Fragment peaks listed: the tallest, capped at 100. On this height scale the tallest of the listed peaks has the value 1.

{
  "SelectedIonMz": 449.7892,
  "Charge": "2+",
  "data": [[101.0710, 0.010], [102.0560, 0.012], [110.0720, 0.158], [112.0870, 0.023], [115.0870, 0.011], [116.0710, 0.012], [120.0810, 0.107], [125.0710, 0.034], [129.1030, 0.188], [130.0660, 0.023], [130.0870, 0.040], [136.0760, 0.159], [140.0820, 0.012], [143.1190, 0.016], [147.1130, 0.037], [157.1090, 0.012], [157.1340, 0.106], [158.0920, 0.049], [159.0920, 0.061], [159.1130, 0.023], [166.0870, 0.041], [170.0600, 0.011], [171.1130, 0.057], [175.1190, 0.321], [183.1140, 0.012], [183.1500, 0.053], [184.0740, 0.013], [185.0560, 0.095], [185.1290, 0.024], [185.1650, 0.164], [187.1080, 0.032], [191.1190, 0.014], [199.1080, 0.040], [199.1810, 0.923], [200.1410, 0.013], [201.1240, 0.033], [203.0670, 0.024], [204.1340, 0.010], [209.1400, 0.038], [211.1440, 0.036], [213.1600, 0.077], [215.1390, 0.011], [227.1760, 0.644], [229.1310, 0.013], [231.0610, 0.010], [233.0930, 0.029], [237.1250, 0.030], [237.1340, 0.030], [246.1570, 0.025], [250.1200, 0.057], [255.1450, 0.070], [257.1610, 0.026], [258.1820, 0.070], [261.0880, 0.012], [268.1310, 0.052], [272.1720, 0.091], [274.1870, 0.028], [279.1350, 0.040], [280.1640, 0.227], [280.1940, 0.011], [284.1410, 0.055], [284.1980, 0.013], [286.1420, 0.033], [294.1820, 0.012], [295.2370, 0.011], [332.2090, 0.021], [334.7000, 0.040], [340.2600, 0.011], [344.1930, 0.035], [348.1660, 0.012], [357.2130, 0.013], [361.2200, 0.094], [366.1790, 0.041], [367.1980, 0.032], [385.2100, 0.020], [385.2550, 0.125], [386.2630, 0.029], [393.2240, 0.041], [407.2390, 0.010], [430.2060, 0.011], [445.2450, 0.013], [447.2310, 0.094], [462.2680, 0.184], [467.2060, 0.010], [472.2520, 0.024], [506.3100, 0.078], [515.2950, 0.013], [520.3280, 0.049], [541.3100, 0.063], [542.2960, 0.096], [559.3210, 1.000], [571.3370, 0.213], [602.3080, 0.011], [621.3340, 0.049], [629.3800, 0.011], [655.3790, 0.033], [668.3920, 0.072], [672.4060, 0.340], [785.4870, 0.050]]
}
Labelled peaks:
112.0870 → imm(R-NH3)
157.1090 → y1-H2O
158.0920 → y1-NH3
159.1130 → internal SV-CO
171.1130 → internal PT-CO
175.1190 → y1
183.1500 → internal LP-CO
187.1080 → internal SV
199.1080 → internal PT
199.1810 → a2
211.1440 → internal LP
227.1760 → b2
257.1610 → y2-NH3
268.1310 → internal PTS-H2O
274.1870 → y2
280.1640 → y5(2+)
286.1420 → internal PTS
340.2600 → b3
344.1930 → y3-NH3
361.2200 → y3
385.2100 → internal PTSV
445.2450 → y4-NH3
462.2680 → y4
541.3100 → y5-H2O
542.2960 → y5-NH3
559.3210 → y5
655.3790 → y6-NH3
672.4060 → y6
785.4870 → y7
Potential peptides: {"LLLPTSVR": "99%"}
Molecular formula: C41H75N11O11; Monoisotopic mass: 897.5648 Da; Precursor mass error: -1.0 ppm; Share of listed intensity explained: 59%; Cleavages seen: 7 of 7; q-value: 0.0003; Precursor neutral mass: 897.564 Da; Residues the ladder does not order: none

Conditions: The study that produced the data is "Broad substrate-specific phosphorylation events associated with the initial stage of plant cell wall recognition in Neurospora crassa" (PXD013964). Sample origin: Neurospora crassa. The digestion used trypsin. Acquisition was done on Q Exactive.